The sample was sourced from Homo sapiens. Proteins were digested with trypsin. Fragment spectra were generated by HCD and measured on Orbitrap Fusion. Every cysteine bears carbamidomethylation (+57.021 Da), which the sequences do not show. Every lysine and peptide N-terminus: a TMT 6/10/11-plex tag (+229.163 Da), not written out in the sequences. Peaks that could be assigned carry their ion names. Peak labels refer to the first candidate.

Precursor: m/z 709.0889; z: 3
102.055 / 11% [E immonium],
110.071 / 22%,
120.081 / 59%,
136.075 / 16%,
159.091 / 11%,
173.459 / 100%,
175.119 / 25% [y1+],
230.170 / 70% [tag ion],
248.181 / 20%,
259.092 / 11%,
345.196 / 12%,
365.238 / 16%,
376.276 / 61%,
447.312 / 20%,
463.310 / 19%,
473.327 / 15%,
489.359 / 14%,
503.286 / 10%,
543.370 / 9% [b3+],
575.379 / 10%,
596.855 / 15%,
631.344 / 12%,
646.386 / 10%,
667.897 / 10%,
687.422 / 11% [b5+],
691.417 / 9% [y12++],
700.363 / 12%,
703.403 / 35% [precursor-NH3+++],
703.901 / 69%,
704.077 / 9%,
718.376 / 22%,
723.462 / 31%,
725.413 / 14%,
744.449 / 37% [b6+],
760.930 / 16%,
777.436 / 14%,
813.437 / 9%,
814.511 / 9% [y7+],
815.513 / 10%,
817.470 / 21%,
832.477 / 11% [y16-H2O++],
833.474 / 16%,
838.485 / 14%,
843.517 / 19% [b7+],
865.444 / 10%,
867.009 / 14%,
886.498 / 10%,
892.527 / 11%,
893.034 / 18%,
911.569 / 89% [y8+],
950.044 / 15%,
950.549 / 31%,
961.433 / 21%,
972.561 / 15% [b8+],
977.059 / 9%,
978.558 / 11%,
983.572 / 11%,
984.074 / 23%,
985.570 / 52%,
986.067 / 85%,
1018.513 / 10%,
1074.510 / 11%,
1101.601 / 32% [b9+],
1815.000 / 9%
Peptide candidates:
* TLVGSGVEELPSNILLVR (confident, 99%)
PTMs: only the fixed ones | Precursor mass error: +4.3 ppm | Matched intensity: 26% | Organism: Homo sapiens | Observed mass: 2124.245 Da | Order not fixed by the main ion series: T1-V3, G4-S5, S12-V17